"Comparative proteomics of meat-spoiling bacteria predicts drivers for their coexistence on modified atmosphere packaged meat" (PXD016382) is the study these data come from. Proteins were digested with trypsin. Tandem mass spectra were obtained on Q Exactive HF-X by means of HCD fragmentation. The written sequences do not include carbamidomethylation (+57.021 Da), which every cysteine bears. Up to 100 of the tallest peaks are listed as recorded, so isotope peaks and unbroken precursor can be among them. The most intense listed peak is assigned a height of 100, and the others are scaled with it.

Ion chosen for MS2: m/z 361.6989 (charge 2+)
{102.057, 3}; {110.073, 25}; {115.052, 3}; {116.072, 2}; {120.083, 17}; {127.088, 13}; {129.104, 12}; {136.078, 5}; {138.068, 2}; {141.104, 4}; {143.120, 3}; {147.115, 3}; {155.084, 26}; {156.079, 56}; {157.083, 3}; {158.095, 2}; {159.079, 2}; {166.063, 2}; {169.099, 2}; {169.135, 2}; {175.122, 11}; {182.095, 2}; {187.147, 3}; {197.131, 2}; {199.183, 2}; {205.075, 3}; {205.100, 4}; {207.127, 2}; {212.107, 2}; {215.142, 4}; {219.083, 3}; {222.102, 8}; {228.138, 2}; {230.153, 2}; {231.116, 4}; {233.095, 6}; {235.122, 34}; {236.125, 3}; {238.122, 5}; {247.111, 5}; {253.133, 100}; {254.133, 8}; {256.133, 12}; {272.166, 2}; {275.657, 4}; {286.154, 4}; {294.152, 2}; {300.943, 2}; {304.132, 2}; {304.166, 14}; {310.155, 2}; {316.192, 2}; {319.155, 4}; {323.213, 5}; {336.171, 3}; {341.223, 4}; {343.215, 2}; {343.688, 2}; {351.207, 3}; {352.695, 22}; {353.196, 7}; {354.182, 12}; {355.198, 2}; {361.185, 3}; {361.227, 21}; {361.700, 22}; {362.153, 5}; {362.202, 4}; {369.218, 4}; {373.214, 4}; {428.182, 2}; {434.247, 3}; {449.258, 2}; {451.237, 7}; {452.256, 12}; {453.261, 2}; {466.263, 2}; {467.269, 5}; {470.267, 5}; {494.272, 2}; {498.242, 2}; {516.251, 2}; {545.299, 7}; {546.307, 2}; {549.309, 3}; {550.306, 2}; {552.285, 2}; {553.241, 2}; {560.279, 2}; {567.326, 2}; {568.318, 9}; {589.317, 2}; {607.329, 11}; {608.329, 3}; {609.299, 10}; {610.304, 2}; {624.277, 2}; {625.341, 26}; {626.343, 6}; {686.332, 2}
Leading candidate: TGTPIHP [toss-up, 50%]; TGPTIHP [long shot, 10%]
Two adjacent residues could be the other way round.
Observed mass: 721.383 Da
Fragment assignments, assuming the first:
m/z 116.072: y(1)+
m/z 253.133: y(2)+
m/z 159.079: b(2)+
m/z 470.267: b(5)+
m/z 607.329: b(6)+
m/z 304.166: b(6)++
m/z 235.122: y(2)-H2O+
m/z 452.256: b(5)-H2O+
m/z 589.317: b(6)-H2O+
m/z 352.695: parent-H2O++
m/z 361.700: parent++
m/z 238.122: internal-GTP-H2O
m/z 256.133: internal-GTP
m/z 369.218: internal-GTPI
m/z 449.258: internal-TPIH
m/z 110.073: H immonium
m/z 236.125: y(2)-H2O+ isotope
m/z 353.196: parent-H2O++ isotope
m/z 362.202: parent++ isotope
m/z 453.261: b(5)-H2O+ isotope
m/z 608.329: b(6)+ isotope